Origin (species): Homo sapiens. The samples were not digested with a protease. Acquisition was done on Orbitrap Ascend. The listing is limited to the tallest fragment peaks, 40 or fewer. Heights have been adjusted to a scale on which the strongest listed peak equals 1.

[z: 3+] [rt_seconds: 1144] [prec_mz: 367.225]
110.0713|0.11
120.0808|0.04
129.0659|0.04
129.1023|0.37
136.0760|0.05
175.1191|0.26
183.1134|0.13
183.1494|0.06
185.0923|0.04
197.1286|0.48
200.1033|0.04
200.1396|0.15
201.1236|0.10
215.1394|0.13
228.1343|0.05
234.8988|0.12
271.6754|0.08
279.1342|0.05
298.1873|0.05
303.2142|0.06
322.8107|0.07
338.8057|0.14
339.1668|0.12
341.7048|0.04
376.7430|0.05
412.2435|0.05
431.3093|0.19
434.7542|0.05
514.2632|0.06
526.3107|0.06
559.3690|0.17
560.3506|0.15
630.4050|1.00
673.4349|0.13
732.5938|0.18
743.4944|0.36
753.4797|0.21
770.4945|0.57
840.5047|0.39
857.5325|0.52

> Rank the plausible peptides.
ELNLAQKKR (99%)

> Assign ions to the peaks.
[(175.1191, "y1"), (200.1033, "internal AQ"), (200.1396, "internal LN-CO"), (215.1394, "a2"), (228.1343, "internal LN"), (271.6754, "y4-NH3 2+"), (303.2142, "y2"), (339.1668, "b3-H2O"), (431.3093, "y3"), (559.3690, "y4"), (630.4050, "y5"), (743.4944, "y6"), (840.5047, "y7-NH3"), (857.5325, "y7")]

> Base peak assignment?
What appears at m/z 630.4050 is y5, namely the last 5 residues (AQKKR), charge 1+.